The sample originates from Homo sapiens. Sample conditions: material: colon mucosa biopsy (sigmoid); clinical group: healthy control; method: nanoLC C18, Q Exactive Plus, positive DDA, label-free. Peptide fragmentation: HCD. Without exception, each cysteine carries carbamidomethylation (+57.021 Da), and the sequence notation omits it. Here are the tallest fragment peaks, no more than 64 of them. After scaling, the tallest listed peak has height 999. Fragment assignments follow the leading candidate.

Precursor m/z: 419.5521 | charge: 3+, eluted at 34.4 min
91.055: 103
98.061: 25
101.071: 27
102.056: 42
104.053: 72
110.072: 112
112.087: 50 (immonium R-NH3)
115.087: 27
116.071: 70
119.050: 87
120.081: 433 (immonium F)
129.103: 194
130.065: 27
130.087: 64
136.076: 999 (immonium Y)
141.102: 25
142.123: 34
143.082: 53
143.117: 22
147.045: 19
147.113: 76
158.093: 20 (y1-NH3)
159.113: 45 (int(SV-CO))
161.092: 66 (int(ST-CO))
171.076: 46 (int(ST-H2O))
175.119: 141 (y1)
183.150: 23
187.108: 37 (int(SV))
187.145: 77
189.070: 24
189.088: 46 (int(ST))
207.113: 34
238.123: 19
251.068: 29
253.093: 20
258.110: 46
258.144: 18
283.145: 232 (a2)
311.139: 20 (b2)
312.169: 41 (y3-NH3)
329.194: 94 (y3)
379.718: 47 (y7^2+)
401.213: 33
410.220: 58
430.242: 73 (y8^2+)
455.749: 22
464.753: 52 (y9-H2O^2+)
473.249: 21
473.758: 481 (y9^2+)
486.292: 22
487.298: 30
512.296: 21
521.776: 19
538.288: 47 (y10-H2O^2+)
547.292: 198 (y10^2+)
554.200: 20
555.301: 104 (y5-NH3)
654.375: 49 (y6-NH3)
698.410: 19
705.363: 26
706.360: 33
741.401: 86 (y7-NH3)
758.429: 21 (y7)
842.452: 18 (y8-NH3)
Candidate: YFSTSVSRPGR, probability 0.99
Mods: none
Elemental formula: C55H85N17O17
Theoretical neutral mass: 1255.6309 Da
Precursor mass error: +2.8 ppm
Backbone bonds with an ion: 6 of 10